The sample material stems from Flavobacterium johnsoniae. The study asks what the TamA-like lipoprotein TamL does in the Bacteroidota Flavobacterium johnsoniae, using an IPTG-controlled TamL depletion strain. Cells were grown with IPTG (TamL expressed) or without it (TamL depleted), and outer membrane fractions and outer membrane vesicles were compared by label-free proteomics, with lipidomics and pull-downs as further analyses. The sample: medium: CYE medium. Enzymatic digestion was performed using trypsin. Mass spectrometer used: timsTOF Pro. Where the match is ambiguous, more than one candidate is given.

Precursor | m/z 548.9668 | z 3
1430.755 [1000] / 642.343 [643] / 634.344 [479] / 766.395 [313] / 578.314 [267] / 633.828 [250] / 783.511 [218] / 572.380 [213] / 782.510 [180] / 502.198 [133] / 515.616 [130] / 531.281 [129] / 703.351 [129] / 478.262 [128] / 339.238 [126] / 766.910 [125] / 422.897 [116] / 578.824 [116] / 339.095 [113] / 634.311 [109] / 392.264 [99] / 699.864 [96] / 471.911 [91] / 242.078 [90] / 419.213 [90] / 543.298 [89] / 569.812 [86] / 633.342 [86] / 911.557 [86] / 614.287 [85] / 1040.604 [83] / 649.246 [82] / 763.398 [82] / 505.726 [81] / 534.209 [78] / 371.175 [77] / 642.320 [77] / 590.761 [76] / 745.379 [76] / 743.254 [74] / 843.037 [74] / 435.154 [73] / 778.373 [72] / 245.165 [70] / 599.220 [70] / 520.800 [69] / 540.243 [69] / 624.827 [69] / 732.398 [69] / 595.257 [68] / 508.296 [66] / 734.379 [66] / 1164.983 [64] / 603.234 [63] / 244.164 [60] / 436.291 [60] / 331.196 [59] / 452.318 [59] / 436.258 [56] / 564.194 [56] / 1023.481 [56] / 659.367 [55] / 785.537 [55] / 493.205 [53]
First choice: LTFQDEEPIKLSPK (0.99)
Mods: none | Molecular formula: C75H121N17O24 | Monoisotopic mass: 1643.8770 Da | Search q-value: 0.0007 | Organism: Flavobacterium johnsoniae | Cleavage: one end was not made by the enzyme | Residues the ladder does not order: P8-I9, K10-L11, P13-K14
Assignments: 244.164 (y2), 331.196 (y3), 339.238 (internal PIK), 452.318 (internal PIKL), 520.800 (y9²⁺), 543.298 (parent-NH3³⁺), 572.380 (y5), 578.314 (y10²⁺), 633.342 (y11-H2O²⁺), 633.828 (y11-NH3²⁺), 642.343 (y11²⁺), 766.395 (y13²⁺), 782.510 (y7), 911.557 (y8), 1040.604 (y9), 1430.755 (y12)